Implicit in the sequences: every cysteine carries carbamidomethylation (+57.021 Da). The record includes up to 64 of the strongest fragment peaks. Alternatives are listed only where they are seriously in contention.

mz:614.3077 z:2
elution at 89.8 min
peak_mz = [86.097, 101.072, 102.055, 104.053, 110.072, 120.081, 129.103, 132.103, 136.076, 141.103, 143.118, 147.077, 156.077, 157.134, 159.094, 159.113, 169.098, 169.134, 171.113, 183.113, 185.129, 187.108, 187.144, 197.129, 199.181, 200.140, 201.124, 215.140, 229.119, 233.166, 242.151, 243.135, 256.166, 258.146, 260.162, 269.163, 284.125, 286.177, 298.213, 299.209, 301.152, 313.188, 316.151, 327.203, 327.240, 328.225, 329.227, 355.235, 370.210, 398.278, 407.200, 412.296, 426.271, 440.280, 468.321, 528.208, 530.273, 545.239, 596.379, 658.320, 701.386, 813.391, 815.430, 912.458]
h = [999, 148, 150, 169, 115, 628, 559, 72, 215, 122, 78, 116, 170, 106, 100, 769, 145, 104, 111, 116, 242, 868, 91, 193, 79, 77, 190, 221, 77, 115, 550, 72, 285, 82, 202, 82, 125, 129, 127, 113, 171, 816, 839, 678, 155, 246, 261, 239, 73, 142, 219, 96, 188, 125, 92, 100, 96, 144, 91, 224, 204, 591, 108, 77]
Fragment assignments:
ion	m/z
imm L/I	86.097
y7	813.391
y1-H2O	129.103
b2	215.140
y7++	407.200
imm Y	136.076
b2-H2O	197.129
imm M	104.053
imm E	102.055
b3	286.177
a2	187.144
Assignment: TIAETEAAYMK - fair, 75%
Precursor neutral mass: 1226.601 Da

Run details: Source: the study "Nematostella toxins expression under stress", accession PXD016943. Sample from Nematostella vectensis. Conditions of this sample: material: whole polyps (3 females pooled); strain: North Carolina population; treatment: control (20 °C, normal conditions). Proteolytic enzyme: trypsin. Instrument: Q Exactive, HCD.